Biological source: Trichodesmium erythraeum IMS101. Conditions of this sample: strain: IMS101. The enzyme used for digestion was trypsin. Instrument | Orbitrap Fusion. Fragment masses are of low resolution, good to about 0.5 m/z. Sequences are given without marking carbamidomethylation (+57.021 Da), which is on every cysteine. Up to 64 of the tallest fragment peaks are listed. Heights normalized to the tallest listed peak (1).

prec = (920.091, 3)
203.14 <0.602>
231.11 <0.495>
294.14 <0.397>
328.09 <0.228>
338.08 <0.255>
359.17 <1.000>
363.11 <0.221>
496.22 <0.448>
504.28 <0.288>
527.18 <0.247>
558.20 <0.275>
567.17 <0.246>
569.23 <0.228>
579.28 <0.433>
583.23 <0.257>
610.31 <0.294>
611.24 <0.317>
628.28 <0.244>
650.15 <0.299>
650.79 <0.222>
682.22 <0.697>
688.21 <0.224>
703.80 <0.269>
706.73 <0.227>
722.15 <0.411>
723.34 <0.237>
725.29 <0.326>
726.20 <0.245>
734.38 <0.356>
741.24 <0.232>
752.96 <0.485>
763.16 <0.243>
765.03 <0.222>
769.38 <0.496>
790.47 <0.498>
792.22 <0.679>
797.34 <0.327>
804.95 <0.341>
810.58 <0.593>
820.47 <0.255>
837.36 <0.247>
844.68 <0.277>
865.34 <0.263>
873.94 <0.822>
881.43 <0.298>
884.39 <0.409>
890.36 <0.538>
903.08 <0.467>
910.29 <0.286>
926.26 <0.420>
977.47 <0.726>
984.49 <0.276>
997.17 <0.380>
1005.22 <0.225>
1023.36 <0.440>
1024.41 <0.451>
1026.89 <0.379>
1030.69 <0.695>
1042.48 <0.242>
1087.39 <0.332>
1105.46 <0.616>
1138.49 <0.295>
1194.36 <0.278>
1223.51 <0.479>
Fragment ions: b3 (359.17); b11(2+) (682.22); a2 (203.14); b2 (231.11); y4 (496.22); y2 (294.14); y5 (610.31); b4-H2O (504.28); y8 (984.49); y7-NH3 (820.47); y7 (837.36)
Proposed sequence: TEQYAAHM[+15.9949]YHDLLQGM[+15.9949]NINTTFK, probability 0.90
Formula: C120H180N32O39S2
Intensity explained: 21%
Bond coverage: 8 of 22
From protein: Glycosyl transferase, family 9 (Tery_0610, Q118M0)
Protein positions: 123-145
Order not shown by the fragments: T1-E2, Y4-D11, L12-G15, N17-I18, F22-K23